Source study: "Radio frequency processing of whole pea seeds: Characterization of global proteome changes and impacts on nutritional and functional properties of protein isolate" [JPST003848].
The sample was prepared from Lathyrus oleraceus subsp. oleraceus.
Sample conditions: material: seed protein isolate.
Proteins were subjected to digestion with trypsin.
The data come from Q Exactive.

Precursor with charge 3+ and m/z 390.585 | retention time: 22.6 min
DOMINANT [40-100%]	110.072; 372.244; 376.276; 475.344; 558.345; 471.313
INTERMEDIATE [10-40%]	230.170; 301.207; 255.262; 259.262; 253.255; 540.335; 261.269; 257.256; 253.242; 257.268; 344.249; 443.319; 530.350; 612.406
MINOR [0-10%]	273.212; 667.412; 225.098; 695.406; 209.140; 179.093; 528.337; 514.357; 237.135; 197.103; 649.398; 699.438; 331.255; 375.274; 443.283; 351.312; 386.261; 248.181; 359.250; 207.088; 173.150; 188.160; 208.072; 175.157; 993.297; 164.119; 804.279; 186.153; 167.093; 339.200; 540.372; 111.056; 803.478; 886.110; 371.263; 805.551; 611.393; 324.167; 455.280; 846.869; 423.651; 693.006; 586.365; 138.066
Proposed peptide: [TMT6plex]-AAVSHVK[TMT6plex]
ID confidence: 0.99
Elemental formula: C47[13C]8H94N12[15N]2O13
Calculated mass: 1168.7334 Da
Cleavages seen: 6 of 6
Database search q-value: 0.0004
Order taken from the database: none
Identified fragments: imm. H = 110.07, b2 = 372.24, y1 = 376.28, y2 = 475.34, b4 = 558.35, b3 = 471.31, tag ion = 230.17, b1 = 301.21, b4-18 = 540.34, a2 = 344.25, a3 = 443.32, a4 = 530.35, y3 = 612.41, a1 = 273.21, a5 = 667.41, int(SH) = 225.10, b5 = 695.41, int(HV-28) = 209.14, int(HV) = 237.14, int(SH-28) = 197.10, y4 = 699.44, y1-17 = 359.25, int(SH-18) = 207.09, b5-18^2 = 339.20, int(VSH) = 324.17